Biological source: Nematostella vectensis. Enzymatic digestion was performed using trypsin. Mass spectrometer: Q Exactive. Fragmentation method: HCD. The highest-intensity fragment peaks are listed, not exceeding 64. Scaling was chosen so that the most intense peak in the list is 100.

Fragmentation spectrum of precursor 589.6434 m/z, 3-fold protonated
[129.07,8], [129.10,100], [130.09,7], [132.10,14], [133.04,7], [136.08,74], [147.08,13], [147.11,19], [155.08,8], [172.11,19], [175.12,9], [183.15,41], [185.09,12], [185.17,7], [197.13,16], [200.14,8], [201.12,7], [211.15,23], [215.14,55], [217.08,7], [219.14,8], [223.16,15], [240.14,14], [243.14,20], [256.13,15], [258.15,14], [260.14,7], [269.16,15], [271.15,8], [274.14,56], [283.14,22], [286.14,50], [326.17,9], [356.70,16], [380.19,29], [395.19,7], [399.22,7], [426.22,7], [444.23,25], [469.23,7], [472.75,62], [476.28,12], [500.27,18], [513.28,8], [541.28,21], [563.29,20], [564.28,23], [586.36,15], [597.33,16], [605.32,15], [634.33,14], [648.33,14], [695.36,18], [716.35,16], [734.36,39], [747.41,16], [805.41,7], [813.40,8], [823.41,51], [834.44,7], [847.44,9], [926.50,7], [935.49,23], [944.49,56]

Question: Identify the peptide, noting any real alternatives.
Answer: KMPSPPGQPLEEKSEL (prob. 99%)

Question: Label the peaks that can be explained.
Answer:
132.10 y1
243.14 y2-H2O
260.14 b2
271.15 b5++
283.14 internal PGQ
380.19 internal PPGQ
426.22 b4-H2O
444.23 b4
469.23 internal PLEE
472.75 y8++
476.28 y4
500.27 internal LEEK
541.28 b5
564.28 internal PSPPGQ
597.33 internal PLEEK
605.32 y5
695.36 b7
716.35 y6-H2O
734.36 y6
805.41 b8-H2O
823.41 b8
847.44 y7
944.49 y8

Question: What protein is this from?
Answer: Uncharacterized protein (NEMVEDRAFT_v1g243058, A7S5T2), residues 314 to 329 (shared; other genes: 2).